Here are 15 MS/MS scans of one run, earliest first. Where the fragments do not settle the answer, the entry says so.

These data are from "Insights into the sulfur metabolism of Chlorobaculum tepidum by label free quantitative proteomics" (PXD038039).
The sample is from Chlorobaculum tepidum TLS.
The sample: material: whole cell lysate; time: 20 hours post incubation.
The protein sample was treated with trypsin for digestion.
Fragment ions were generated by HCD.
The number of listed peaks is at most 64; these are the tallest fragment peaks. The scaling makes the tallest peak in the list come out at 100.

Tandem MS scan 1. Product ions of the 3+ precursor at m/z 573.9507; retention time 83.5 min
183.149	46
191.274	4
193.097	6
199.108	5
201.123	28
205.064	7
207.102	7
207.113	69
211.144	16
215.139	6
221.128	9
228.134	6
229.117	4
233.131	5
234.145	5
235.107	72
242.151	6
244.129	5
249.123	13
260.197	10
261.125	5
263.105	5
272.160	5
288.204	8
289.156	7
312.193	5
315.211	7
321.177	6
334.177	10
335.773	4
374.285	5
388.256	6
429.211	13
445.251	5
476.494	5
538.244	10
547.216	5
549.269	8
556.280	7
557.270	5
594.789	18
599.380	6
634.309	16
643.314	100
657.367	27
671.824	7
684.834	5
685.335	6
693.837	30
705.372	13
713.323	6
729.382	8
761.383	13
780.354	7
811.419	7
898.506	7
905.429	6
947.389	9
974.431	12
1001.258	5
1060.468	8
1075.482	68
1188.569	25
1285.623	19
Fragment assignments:
234.145  y2
321.177  y3
549.269  y5
705.372  y6
974.431  y9
1075.482  y10
538.244  y10++
1188.569  y11
594.789  y11++
1285.623  y12
643.314  y12++
693.837  y13++
235.107  b2
334.177  b3
634.309  y12-H2O++
684.834  y13-H2O++
207.113  a2
183.149  internal-PL-CO
199.108  internal-TP
201.123  internal-VT
211.144  internal-PL
215.139  internal-LT
272.160  internal-AVT
312.193  internal-TPL
685.335  y13-H2O++ M+1
First choice: YAVTPLTD(-h2o)GDRPMSSK
Assignment confidence: 45%
Other possibilities: YAVTPLTDGD(-h2o)RPMSSK [45%]
Species: Chlorobaculum tepidum; Neutral mass: 1718.830 Da

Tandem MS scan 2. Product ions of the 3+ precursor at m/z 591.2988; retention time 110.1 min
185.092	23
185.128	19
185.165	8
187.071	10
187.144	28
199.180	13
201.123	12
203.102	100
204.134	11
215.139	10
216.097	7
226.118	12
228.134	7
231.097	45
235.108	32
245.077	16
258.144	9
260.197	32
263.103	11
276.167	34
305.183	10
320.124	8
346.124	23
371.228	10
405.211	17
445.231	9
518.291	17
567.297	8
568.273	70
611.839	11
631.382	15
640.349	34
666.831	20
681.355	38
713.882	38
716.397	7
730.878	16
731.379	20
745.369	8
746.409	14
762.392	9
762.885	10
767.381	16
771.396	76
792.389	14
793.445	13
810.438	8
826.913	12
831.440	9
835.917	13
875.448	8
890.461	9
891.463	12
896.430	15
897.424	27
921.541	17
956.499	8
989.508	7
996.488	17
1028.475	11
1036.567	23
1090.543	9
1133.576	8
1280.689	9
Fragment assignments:
276.167  y2
568.273  y4
681.355  y5
258.144  b2
405.211  b3
518.291  b4
631.382  b5
746.409  b6
875.448  b7
1090.543  b9
792.389  y6-NH3
First choice: KEFIIDESQIYETR with an M+1 precursor
Assignment confidence: 85%
Other possibilities: KEFIIDESQ(deam)IYETR [5%]
Chemical formula: C79H123N19O27; Monoisotopic mass: 1769.8836 Da; Explained intensity: 20%; Bond coverage: 9 of 13; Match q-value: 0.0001; Species: Chlorobaculum tepidum; Neutral mass: 1770.875 Da (M+1 peak); Order not shown by the fragments: K1-E2, S8-Q9, Y11-E12, T13-R14

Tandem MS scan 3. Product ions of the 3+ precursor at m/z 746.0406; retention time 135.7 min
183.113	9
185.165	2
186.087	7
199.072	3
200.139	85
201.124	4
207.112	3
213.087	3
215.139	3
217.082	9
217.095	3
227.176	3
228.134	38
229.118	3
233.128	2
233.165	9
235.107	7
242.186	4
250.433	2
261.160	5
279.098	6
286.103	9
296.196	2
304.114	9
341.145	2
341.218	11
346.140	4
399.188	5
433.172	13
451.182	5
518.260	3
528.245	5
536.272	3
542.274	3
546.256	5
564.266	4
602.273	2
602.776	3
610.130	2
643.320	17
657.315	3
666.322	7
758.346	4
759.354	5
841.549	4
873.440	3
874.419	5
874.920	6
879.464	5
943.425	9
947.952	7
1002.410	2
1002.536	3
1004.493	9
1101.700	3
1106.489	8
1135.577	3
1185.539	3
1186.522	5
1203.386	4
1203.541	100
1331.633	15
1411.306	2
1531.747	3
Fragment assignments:
542.274  y4
643.320  y5
758.346  y6
943.425  y8
1106.489  y9
1203.541  y10
602.273  y10++
1331.633  y11
666.322  y11++
1531.747  y13
874.419  y15++
947.952  y16++
1004.493  y17++
228.134  b2
341.218  b3
1185.539  y10-H2O
1186.522  y10-NH3
657.315  y11-H2O++
200.139  a2
183.113  internal-SI-H2O
186.087  internal-GQ
199.072  internal-SE-H2O
201.124  internal-SI
207.112  internal-FS-CO
217.082  internal-SE
217.095  internal-FS-H2O
227.176  internal-II
233.165  internal-IF-CO
235.107  internal-FS
242.186  internal-IK
261.160  internal-IF
286.103  internal-SES-H2O
304.114  internal-SES
451.182  internal-FSES
602.776  y10++ M+1
759.354  y6 M+1
874.920  y15++ M+1
First choice: NIIFSESIKPYGQDTYFGR with an M+1 precursor
Assignment confidence: 99%
Chemical formula: C103H151N25O31; Monoisotopic mass: 2234.1008 Da; Explained intensity: 81%; Bond coverage: 11 of 18; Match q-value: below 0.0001; Species: Chlorobaculum tepidum; Neutral mass: 2235.100 Da (M+1 peak); Order not shown by the fragments: N1-I2, S5-E6, S7-I8, G12-Q13, Y16-R19

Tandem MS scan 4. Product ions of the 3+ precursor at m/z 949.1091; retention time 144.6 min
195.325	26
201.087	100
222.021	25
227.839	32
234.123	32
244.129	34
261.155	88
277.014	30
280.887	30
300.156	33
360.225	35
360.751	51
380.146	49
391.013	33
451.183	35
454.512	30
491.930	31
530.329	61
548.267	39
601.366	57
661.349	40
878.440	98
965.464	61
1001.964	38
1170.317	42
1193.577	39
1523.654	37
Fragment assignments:
261.155  y2
360.225  y3
530.329  y5
601.366  y6
380.146  b3
451.183  b4
244.129  y2-NH3
First choice: YTDAWGNATAEANFNGSMNNIAGIVNK with an M+2 precursor
Assignment confidence: 55%
Neutral mass: 2844.305 Da (M+2 peak)

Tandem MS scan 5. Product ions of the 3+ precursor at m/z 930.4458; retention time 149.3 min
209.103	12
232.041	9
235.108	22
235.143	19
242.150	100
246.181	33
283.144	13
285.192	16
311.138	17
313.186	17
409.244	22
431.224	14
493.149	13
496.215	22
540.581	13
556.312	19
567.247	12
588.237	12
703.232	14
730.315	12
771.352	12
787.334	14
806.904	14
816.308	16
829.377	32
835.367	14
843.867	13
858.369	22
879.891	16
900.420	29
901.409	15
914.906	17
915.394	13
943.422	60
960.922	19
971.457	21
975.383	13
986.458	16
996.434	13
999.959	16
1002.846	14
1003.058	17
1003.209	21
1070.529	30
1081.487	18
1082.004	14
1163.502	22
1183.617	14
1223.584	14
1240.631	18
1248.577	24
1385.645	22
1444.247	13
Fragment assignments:
246.181  y2
409.244  y3
556.312  y4
1248.577  y10
1385.645  y11
242.150  b3
313.186  b4
829.377  b8
900.420  b9
971.457  b10
1070.529  b11
1183.617  b12
1240.631  b13
943.422  b18++
999.959  b19++
1081.487  b20++
285.192  a4
209.103  internal-HA
235.108  internal-AY
283.144  internal-FY-CO
311.138  internal-FY
First choice: GLAAYTDHAAVLGYHDDDIYAFYVK with an M+1 precursor
Assignment confidence: 99%
Chemical formula: C130H182N30O39; Monoisotopic mass: 2787.3180 Da; Explained intensity: 53%; Bond coverage: 16 of 24; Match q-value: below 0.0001; Species: Chlorobaculum tepidum; Neutral mass: 2788.316 Da (M+1 peak); Order not shown by the fragments: G1-A3, Y5-H8, V24-K25

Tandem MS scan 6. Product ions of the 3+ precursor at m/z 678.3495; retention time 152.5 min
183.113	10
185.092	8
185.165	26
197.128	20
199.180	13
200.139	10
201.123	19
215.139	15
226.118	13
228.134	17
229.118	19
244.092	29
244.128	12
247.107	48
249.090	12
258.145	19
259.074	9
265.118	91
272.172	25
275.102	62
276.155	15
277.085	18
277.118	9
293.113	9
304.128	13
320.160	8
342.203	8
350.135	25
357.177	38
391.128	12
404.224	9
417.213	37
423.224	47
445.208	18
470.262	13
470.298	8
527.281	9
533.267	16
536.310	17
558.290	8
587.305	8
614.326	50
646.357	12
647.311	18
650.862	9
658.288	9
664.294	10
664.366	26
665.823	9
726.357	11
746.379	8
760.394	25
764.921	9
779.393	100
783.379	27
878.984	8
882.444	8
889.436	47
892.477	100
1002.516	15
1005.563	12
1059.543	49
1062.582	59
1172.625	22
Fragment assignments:
404.224  y3
533.267  y4
647.311  y5
760.394  y6
889.436  y7
1002.516  y8
1059.543  y9
1172.625  y10
650.862  y11++
764.921  y13++
277.085  b2
391.128  b3
259.074  b2-H2O
249.090  a2
First choice: M(ox)ENILDKLGIELNEQTR with an M+1 precursor
Assignment confidence: 98%
Chemical formula: C85H146N24O31S; Monoisotopic mass: 2031.0307 Da; Explained intensity: 18%; Bond coverage: 12 of 16; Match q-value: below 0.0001; Species: Chlorobaculum tepidum; Neutral mass: 2032.027 Da (M+1 peak); Order not shown by the fragments: M1-E2, L5-D6, Q15-R17

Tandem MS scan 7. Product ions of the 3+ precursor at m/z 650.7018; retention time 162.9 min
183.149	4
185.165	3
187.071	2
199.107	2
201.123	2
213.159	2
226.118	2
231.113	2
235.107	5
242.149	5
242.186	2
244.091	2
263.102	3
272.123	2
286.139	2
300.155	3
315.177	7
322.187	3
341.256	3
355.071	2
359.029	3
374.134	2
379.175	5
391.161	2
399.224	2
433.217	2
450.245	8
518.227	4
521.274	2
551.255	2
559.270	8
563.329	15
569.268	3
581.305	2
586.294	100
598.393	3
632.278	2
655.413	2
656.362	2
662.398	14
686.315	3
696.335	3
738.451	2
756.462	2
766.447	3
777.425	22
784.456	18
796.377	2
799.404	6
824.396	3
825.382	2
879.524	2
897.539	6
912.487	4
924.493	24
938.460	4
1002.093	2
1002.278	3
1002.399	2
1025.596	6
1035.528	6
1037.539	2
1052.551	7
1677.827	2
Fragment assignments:
322.187  y2
450.245  y3
563.329  y4
662.398  y5
777.425  y6
924.493  y7
1052.551  y8
242.186  b2
341.256  b3
598.393  b6
655.413  b7
784.456  b8
897.539  b9
1025.596  b10
433.217  y3-NH3
1035.528  y8-NH3
766.447  b8-H2O
879.524  b9-H2O
756.462  a8
286.139  internal-VGE
300.155  internal-GEL
391.161  internal-QFD
399.224  internal-VGEL
First choice: KIVGTVGELQFDVIQFR with an M+1 precursor
Assignment confidence: 99%
Chemical formula: C90H145N23O25; Monoisotopic mass: 1948.0782 Da; Explained intensity: 42%; Bond coverage: 12 of 16; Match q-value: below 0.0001; Species: Chlorobaculum tepidum; Neutral mass: 1949.084 Da (M+1 peak); Order not shown by the fragments: K1-I2, G4-V6, F16-R17

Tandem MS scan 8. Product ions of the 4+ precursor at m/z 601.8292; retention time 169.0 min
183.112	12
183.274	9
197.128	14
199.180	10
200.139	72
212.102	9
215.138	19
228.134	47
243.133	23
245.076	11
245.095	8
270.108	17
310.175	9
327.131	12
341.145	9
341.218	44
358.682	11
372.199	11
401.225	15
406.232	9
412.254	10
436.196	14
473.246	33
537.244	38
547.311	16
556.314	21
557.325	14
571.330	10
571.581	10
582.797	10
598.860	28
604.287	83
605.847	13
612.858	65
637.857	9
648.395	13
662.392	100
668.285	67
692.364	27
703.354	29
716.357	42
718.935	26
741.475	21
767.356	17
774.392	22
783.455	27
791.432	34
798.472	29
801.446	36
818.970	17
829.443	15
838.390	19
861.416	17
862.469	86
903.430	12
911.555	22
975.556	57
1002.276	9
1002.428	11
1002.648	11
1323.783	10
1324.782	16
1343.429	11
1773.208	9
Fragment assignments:
436.196  y3
537.244  y4
668.285  y5
767.356  y6
838.390  y7
741.475  b6
556.314  b10++
612.858  b11++
1323.783  b12
662.392  b12++
718.935  b13++
783.455  b14++
818.970  b15++
372.199  y3-CH4SO
473.246  y4-CH4SO
604.287  y5-CH4SO
703.354  y6-CH4SO
774.392  y7-CH4SO
903.430  y8-CH4SO
547.311  b10-H2O++
975.556  b18-H2O++
270.108  internal-PGD
1324.782  b12 M+1
First choice: FRKPVLPGDTLVIEAVMTNM(ox)R with an M+1 precursor
Assignment confidence: 99%
Chemical formula: C106H179N29O30S2; Monoisotopic mass: 2402.2814 Da; Explained intensity: 47%; Bond coverage: 10 of 20; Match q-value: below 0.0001; Species: Chlorobaculum tepidum; Neutral mass: 2403.288 Da (M+1 peak); Order not shown by the fragments: F1-L6, P7-T10, N19-R21

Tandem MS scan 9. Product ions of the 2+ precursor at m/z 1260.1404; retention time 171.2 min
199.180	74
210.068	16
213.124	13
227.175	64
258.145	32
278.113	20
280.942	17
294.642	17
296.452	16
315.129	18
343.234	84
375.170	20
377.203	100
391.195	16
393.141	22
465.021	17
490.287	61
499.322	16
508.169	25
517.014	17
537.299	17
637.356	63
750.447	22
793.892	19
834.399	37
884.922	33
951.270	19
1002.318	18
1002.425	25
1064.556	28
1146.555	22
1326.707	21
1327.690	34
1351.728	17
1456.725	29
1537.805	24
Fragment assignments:
377.203  y3
490.287  y4
637.356  y5
750.447  y6
1064.556  y9
1326.707  y11
1146.555  y19++
227.175  b2
884.922  b15++
258.145  y2-H2O
199.180  a2
315.129  internal-DQA
First choice: IIYN(deam)DDSLKEYVDQALFITEK with an M+1 precursor
Assignment confidence: 60%
Other possibilities: IIYNDDSLKEYVDQ(deam)ALFITEK with an M+1 precursor [20%]; IIYNDDSLKEYVDQALFITEK with an M+2 precursor [10%]
Species: Chlorobaculum tepidum; Neutral mass: 2518.266 Da (M+1 peak)

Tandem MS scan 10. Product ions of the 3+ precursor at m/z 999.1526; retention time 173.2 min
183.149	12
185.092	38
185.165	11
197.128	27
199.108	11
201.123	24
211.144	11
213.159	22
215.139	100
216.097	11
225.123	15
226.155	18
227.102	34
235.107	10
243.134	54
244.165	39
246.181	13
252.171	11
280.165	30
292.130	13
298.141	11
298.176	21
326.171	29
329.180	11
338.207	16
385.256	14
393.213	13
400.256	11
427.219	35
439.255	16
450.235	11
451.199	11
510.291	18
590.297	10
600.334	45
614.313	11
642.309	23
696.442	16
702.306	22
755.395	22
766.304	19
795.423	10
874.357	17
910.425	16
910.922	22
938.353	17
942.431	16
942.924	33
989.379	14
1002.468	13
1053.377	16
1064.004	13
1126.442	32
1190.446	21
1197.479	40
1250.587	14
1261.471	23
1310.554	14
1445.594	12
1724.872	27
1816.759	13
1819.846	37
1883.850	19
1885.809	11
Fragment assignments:
451.199  y3
766.304  y6
938.353  y8
1053.377  y9
1190.446  y10
1261.471  y11
1445.594  y13
1883.850  y17
942.431  y17++
243.134  b2
702.306  y6-CH4SO
874.357  y8-CH4SO
989.379  y9-CH4SO
1126.442  y10-CH4SO
1197.479  y11-CH4SO
1310.554  y12-CH4SO
1819.846  y17-CH4SO
910.425  y17-CH4SO++
225.123  b2-H2O
338.207  b3-H2O
215.139  a2
216.097  internal-SGA
280.165  internal-LPS-H2O
298.176  internal-LPS
326.171  internal-PEV
329.180  internal-SGAI
427.219  internal-PSLE
439.255  internal-IPEV
510.291  internal-PEVLA
910.922  y17-CH4SO++ M+1
942.924  y17++ M+1
First choice: EILPSLESGAIPEVLALAHDGDAEDM(ox)ER with an M+2 precursor
Assignment confidence: 90%
Chemical formula: C127H205N33O48S; Monoisotopic mass: 2992.4335 Da; Explained intensity: 57%; Bond coverage: 9 of 27; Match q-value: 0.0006; Species: Chlorobaculum tepidum; Neutral mass: 2994.436 Da (M+2 peak); Order not shown by the fragments: E1-I2, L3-I11, P12-L15, A16-L17, G21-D22, A23-D25, M26-R28

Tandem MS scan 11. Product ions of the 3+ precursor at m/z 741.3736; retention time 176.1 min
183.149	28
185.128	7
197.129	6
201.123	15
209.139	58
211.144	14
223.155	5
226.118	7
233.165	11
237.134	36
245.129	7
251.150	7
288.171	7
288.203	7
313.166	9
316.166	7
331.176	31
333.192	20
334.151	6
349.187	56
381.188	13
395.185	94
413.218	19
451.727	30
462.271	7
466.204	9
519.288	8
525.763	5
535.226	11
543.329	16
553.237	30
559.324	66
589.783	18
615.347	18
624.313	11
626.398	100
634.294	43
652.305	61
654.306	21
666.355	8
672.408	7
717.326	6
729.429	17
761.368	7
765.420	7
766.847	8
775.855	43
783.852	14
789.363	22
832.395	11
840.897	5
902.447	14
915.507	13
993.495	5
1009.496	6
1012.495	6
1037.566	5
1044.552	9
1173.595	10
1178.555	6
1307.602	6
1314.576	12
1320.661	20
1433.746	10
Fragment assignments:
349.187  y2
462.271  y3
559.324  y4
672.408  y5
729.429  y6
915.507  y7
1044.552  y8
1173.595  y9
1320.661  y10
1433.746  y11
993.495  y16++
237.134  b2
466.204  b4
553.237  b5
652.305  b6
789.363  b7
395.185  b7++
902.447  b8
451.727  b8++
1178.555  b10
589.783  b10++
1307.602  b11
654.306  b11++
775.855  b13++
832.395  b14++
331.176  y2-H2O
334.151  b3-H2O
535.226  b5-H2O
634.294  b6-H2O
766.847  b13-H2O++
209.139  a2
624.313  a6
761.368  a7
183.149  internal-LP-CO
211.144  internal-LP
223.155  internal-HL-CO
251.150  internal-HL
288.171  internal-IW(ox)-CO
316.166  internal-IW(ox)
413.218  internal-PIW(ox)
First choice: HVDNSVHLFEEWGLPIW(ox)K
Assignment confidence: 75%
Neutral mass: 2221.099 Da

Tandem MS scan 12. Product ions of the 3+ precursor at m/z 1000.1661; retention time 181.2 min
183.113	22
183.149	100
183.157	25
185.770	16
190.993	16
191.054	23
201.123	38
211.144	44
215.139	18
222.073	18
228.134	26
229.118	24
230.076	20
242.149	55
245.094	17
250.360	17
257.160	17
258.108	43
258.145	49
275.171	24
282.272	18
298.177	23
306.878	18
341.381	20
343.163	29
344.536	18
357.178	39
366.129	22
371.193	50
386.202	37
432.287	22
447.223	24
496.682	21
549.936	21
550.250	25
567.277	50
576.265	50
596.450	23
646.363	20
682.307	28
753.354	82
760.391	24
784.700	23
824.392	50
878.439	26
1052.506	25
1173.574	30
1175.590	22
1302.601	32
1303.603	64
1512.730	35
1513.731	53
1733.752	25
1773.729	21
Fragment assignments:
275.171  y2
567.277  y4
753.354  y5
824.392  y6
1052.506  y8
1302.601  y10
1512.730  y12
242.149  b2
371.193  b3
257.160  y2-H2O
258.145  y2-NH3
386.202  y3-H2O
550.250  y4-NH3
298.177  internal-PIS
343.163  internal-IND
357.178  internal-QEV
366.129  internal-SYD
447.223  internal-FGLE
576.265  internal-PISYD
1303.603  y10 M+1
1513.731  y12 M+1
First choice: LQEVFGLENINDLPISYDIAWYEQK with an M+1 precursor
Assignment confidence: 75%
Other possibilities: LQEVFGLENIN(deam)DLPISYDIAWYEQK [10%]; LQEVFGLEN(deam)INDLPISYDIAWYEQK [5%]
Species: Chlorobaculum tepidum; Neutral mass: 2997.476 Da (M+1 peak)

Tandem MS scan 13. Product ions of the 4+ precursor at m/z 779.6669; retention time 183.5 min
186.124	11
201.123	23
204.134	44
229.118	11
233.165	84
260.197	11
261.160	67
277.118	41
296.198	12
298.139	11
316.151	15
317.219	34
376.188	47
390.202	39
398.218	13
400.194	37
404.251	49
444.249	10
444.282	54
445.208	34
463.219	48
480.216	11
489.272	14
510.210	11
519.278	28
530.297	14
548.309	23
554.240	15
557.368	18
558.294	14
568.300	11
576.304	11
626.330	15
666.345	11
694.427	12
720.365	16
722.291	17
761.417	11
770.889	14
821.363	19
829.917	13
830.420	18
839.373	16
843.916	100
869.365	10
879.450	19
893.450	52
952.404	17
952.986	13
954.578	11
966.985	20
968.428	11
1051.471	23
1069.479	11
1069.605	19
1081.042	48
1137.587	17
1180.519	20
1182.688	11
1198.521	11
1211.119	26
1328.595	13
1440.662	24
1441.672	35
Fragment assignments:
260.197  y2
444.282  y4
557.368  y5
694.427  y6
954.578  y8
1069.605  y9
1182.688  y10
400.194  b4
568.300  b11++
843.916  b16++
893.450  b17++
966.985  b18++
1081.042  b20++
1137.587  b21++
1211.119  b22++
390.202  b8-H2O++
720.365  b14-NH3++
770.889  b15-NH3++
376.188  internal-EVF
398.218  internal-LFH
489.272  internal-EVFL
First choice: GRADSPGRPLQYGTTEVFLDLFHLPSLK with an M+1 precursor
Assignment confidence: 90%
Chemical formula: C142H220N38O41; Monoisotopic mass: 3113.6298 Da; Explained intensity: 38%; Bond coverage: 12 of 27; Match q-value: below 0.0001; Species: Chlorobaculum tepidum; Neutral mass: 3114.638 Da (M+1 peak); Order not shown by the fragments: G1-D4, S5-Q11, Y12-E16, P25-S26, L27-K28

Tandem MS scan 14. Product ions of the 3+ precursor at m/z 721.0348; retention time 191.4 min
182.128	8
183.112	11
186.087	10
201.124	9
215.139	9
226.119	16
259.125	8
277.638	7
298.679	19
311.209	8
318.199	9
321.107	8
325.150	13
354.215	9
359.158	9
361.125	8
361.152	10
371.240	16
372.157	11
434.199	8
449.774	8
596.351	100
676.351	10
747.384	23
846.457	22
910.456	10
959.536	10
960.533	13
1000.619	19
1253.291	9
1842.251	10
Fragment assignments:
676.351  y6
747.384  y7
846.457  y8
959.536  y9
186.087  b2
259.125  y2-NH3
960.533  y9 M+1
First choice: ANYLQAVYDYLVASAELEK with an M+1 precursor
Assignment confidence: 90%
Chemical formula: C99H150N22O32; Monoisotopic mass: 2159.0787 Da; Explained intensity: 22%; Bond coverage: 5 of 18; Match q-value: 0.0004; Species: Chlorobaculum tepidum; Neutral mass: 2160.083 Da (M+1 peak); Order not shown by the fragments: A1-N2, Y3-Y10, S14-K19

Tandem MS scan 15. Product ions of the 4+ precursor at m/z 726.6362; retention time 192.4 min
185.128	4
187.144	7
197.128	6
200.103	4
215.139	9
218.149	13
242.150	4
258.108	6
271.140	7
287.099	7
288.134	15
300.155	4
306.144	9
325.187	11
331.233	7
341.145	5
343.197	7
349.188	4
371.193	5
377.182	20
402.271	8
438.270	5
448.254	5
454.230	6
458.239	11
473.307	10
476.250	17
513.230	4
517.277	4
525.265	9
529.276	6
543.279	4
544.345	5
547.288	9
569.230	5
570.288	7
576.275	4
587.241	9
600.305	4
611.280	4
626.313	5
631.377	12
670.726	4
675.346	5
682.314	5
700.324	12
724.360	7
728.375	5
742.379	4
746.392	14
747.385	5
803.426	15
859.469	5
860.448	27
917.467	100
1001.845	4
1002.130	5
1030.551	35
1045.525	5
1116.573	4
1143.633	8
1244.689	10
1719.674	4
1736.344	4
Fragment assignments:
218.149  y2
331.233  y3
402.271  y4
473.307  y5
544.345  y6
631.377  y7
803.426  y9
860.448  y10
917.467  y11
1030.551  y12
1143.633  y13
1244.689  y14
306.144  b3
377.182  b4
476.250  b5
547.288  b6
675.346  b7
859.469  b9
1045.525  b11
1116.573  b12
288.134  b3-H2O
458.239  b5-H2O
529.276  b6-H2O
728.375  b8-H2O
349.188  a4
448.254  a5
185.128  internal-AL
187.144  internal-IT-CO
197.128  internal-IT-H2O
200.103  internal-AQ
215.139  internal-IT
242.150  internal-AVA
258.108  internal-ADA
271.140  internal-AQA
287.099  internal-GGGD
300.155  internal-LAD
343.197  internal-GAIT
371.193  internal-ALAD
First choice: GTFAVAQALADATAEGAITIIGGGDSAAAIAK with an M+1 precursor
Assignment confidence: 99%
Chemical formula: C126H208N34O44; Monoisotopic mass: 2901.5084 Da; Explained intensity: 74%; Bond coverage: 20 of 31; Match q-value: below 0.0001; Species: Chlorobaculum tepidum; Neutral mass: 2902.516 Da (M+1 peak); Order not shown by the fragments: G1-F3, A8-L9, A10-D11, T13-I18, G24-D25, A31-K32